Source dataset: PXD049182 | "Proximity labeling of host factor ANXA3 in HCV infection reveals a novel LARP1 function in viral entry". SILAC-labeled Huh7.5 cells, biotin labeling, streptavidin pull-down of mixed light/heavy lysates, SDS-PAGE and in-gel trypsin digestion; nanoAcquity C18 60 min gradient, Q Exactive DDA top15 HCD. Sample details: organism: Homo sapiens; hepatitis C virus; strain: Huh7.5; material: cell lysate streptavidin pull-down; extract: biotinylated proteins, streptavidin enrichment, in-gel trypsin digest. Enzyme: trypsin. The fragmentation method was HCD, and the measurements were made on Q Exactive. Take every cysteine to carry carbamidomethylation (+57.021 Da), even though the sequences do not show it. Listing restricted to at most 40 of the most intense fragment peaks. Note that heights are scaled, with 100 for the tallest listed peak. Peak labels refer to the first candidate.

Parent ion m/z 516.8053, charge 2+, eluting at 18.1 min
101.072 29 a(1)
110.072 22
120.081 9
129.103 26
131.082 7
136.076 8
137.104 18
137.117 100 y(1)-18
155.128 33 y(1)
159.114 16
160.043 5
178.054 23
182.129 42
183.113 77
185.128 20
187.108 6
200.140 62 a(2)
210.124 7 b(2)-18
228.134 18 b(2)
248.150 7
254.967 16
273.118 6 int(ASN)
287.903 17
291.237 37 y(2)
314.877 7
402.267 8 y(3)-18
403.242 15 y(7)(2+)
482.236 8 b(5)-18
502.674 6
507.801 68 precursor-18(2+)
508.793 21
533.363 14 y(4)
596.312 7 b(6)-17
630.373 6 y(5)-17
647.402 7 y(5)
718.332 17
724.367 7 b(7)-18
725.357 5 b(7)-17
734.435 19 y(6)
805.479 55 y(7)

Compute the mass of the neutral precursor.
Subtract 1.00728 from the m/z and multiply the result by 2: 1031.596 Da.

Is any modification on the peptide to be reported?
Yes, list a heavy SILAC label on K8 and a heavy SILAC label on K9.

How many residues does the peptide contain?
The peptide is 9 residues long.

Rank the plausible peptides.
{"QVASNLEK[+8.0142]K[+8.0142]": "99%"}

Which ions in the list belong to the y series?
y1, y2, y4, y5, y6 and y7.

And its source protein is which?
Myosin-10 (MYH10, P35580, Homo sapiens), residues 1441 to 1449.

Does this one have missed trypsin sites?
No missed sites.